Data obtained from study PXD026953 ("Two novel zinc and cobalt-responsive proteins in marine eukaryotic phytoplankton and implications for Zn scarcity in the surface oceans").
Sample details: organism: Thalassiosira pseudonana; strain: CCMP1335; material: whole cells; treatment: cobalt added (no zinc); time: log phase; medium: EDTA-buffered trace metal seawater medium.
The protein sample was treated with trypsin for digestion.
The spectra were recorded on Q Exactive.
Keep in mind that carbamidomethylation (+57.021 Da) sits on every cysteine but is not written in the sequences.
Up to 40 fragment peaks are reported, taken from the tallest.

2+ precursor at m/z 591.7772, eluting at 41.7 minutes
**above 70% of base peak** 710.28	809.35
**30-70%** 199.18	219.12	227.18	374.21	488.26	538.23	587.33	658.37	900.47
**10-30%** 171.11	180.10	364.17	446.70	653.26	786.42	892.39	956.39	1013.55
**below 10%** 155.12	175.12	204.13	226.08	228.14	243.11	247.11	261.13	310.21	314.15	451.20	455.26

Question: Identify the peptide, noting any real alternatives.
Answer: LLM[Oxidation]VGDSSCGK 99%

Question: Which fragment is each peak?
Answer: 710.28 -> y7 | 809.35 -> y8 | 199.18 -> a2 | 374.21 -> b3 | 219.12 -> int(M[Oxidation]V-CO) | 538.23 -> y5 | 227.18 -> b2 | 364.17 -> y3 | 956.39 -> y9 | 653.26 -> y6 | 451.20 -> y4 | 310.21 -> b3-CH4SO | 247.11 -> int(M[Oxidation]V) | 261.13 -> int(LM[Oxidation]) | 204.13 -> y2

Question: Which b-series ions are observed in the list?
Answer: b2 and b3.